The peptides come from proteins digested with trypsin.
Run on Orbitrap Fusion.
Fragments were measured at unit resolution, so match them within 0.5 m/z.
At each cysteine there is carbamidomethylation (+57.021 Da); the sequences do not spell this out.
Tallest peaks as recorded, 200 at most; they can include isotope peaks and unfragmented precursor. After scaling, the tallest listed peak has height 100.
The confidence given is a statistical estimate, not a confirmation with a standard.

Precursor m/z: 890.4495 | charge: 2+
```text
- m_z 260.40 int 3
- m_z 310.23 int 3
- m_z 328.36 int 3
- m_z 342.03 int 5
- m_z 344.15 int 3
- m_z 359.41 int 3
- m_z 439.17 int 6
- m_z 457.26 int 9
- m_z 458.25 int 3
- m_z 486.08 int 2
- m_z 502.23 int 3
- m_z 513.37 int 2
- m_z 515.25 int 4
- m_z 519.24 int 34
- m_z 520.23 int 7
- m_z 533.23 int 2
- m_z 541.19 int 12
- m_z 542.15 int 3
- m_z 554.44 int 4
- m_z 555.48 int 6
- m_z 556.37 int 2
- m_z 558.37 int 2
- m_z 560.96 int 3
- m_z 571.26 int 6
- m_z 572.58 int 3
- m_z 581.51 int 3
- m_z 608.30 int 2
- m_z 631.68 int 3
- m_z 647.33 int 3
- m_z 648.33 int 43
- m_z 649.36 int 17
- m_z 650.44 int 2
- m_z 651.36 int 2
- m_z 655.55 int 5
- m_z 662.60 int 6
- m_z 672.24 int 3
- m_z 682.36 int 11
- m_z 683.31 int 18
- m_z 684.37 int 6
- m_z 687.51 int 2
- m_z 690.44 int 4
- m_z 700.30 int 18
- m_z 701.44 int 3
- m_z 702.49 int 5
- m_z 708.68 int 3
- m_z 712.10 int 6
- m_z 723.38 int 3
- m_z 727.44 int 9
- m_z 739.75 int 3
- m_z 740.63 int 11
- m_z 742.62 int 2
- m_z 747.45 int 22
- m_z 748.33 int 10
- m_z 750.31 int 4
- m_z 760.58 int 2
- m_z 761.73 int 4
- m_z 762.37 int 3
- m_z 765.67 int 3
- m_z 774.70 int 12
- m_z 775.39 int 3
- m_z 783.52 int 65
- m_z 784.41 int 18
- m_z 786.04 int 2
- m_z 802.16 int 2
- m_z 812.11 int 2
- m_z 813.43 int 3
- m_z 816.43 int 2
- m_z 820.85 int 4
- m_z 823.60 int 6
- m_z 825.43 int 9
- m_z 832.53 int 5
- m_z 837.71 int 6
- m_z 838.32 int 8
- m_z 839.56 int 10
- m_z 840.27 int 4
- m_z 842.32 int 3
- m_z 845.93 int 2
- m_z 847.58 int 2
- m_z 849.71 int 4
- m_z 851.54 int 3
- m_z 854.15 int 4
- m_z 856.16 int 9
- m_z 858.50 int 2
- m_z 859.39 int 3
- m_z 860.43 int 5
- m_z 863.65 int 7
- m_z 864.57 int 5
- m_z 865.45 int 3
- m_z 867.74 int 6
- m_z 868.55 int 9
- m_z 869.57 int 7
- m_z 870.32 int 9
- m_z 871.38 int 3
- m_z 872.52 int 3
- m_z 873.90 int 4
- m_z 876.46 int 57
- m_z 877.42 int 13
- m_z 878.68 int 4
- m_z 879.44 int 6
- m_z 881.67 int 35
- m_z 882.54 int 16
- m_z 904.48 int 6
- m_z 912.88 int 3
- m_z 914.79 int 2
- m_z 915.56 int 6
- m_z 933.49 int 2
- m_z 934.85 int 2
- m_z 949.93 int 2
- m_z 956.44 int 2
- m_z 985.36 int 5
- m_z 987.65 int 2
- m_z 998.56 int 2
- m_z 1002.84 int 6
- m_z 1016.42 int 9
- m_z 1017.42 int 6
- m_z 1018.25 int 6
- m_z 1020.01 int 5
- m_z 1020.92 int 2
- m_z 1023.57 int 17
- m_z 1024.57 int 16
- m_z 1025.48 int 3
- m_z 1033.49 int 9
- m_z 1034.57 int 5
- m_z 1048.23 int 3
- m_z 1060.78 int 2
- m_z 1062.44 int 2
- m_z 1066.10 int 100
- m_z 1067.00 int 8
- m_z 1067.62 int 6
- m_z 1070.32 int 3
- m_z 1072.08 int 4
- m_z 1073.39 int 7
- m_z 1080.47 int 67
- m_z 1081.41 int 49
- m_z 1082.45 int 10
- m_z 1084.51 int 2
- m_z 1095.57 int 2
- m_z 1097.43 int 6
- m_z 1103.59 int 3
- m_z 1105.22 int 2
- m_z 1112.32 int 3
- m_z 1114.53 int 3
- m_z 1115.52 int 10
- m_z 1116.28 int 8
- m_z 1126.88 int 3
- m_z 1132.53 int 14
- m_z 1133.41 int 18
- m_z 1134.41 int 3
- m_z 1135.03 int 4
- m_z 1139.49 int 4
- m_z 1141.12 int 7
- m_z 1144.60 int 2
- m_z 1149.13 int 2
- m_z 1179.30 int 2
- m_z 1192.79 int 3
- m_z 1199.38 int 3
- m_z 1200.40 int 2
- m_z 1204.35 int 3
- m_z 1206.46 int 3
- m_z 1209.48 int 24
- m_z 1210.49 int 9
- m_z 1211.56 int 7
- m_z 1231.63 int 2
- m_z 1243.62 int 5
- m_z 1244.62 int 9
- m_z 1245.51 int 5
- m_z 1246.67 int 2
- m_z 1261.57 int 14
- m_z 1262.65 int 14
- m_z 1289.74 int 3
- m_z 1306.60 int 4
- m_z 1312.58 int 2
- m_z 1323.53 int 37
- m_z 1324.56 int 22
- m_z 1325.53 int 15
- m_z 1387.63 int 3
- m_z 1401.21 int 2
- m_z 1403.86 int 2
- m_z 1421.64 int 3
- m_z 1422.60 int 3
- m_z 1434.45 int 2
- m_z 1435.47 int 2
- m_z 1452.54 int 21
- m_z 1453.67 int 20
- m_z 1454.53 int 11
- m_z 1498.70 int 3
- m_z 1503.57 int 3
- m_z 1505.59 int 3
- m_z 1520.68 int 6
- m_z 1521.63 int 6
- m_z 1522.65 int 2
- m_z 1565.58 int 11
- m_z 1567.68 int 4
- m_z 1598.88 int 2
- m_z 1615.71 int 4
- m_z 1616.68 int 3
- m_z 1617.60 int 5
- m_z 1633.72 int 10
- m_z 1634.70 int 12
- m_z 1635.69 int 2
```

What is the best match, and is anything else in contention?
{"TLLENEGFEVECVLK": "99%"}

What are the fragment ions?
[(1080.47, "y_9"), (783.52, "y_13(2+)"), (876.46, "y_7"), (1081.41, "y_9 13C"), (648.33, "y_5"), (1323.53, "y_11"), (881.67, "prec-H2O(2+)"), (519.24, "y_4"), (1209.48, "y_10"), (747.45, "y_6"), (1324.56, "y_11 13C"), (1452.54, "y_12"), (1453.67, "y_12 13C"), (683.31, "b_6-NH3"), (700.30, "b_6"), (649.36, "y_5 13C"), (1023.57, "y_8"), (1261.57, "b_11"), (1262.65, "b_11 13C"), (1132.53, "b_10"), (877.42, "y_7 13C"), (1634.70, "b_14 13C"), (1565.58, "y_13"), (682.36, "b_6-H2O"), (1633.72, "b_14"), (1115.52, "b_10-NH3"), (748.33, "y_6 13C"), (1210.49, "y_10 13C"), (1016.42, "b_9-NH3"), (457.26, "b_4"), (1033.49, "b_9"), (1244.62, "b_11-NH3"), (520.23, "y_4 13C"), (1017.42, "b_9-NH3 13C"), (1520.68, "b_13"), (904.48, "b_8"), (1521.63, "b_13 13C"), (571.26, "b_5"), (684.37, "b_6-NH3 13C"), (1034.57, "b_9 13C"), (1245.51, "b_11-NH3 13C"), (1243.62, "b_11-H2O"), (1615.71, "b_14-H2O"), (310.23, "b_3-H2O"), (458.25, "b_4 13C"), (701.44, "b_6 13C"), (1421.64, "b_12"), (1114.53, "b_10-H2O"), (1062.44, "y_9-H2O")]